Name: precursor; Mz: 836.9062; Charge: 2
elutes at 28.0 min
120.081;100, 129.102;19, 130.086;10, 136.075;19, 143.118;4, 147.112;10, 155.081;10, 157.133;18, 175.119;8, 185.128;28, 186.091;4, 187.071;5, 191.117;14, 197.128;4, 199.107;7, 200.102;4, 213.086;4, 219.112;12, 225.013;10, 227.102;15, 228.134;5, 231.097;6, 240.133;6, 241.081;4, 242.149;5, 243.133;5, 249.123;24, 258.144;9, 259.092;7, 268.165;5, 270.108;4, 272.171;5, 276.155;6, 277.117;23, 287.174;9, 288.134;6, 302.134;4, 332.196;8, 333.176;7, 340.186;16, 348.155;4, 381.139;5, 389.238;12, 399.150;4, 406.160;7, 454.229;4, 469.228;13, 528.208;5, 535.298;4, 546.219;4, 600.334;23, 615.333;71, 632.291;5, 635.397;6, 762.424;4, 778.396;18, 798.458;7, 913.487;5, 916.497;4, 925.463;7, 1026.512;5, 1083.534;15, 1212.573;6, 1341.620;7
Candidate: IAFEEGTFYPELEK
Estimated probability: 0.99
Mods: none | Calculated monoisotopic mass: 1671.8032 Da | Mass error: -3.2 ppm | Share of listed intensity explained: 75% | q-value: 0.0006 | From protein: Hemerythrin-like domain-containing protein (KsCSTR_33310, Q1Q4G9) | Position in protein: 116-129 | Neutral mass: 1671.798 Da | Stretches of unproven order: I1-A2, P10-E11
Matched peaks: 120.08 [imm(F)]; 129.10 [y1-H2O]; 130.09 [y1-NH3]; 136.08 [imm(Y)]; 147.11 [y1]; 157.13 [a2]; 185.13 [b2]; 187.07 [EG internal]; 191.12 [AF-CO internal]; 199.11 [PE-CO internal]; 219.11 [AF internal]; 227.10 [PE internal]; 231.10 [EE-CO internal]; 241.08 [EE-H2O internal]; 243.13 [EL internal]; 249.12 [TF internal]; 258.14 [y2-H2O]; 259.09 [EE internal]; 276.16 [y2]; 277.12 [FE internal]; 332.20 [b3]; 340.19 [PEL internal]; 348.16 [AFE internal]; 389.24 [y3]; 406.16 [FEE internal]; 454.23 [y7-H2O^2]; 469.23 [PELE internal]; 615.33 [y5]; 778.40 [y6]; 925.46 [y7]; 1026.51 [y8]; 1083.53 [y9]; 1212.57 [y10]; 1341.62 [y11]
Probably co-isolated: LQGHVNINTATEAQLAMLPGIGEK (3+), giving 242.15 [b2]; 333.18 [y3]; 535.30 [b5]; 600.33 [y6]; 762.42 [b7]

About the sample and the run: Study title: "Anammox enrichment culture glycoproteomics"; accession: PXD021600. The study's record names Candidatus Kuenenia stuttgartensis and Candidatus Brocadia sapporoensis. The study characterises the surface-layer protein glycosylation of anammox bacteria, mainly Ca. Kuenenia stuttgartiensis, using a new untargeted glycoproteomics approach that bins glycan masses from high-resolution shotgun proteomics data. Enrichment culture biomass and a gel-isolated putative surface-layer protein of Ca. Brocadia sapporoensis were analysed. Conditions of this sample: material: enrichment culture biomass. Proteins were subjected to digestion with trypsin. How were the spectra acquired? On Q Exactive, using HCD.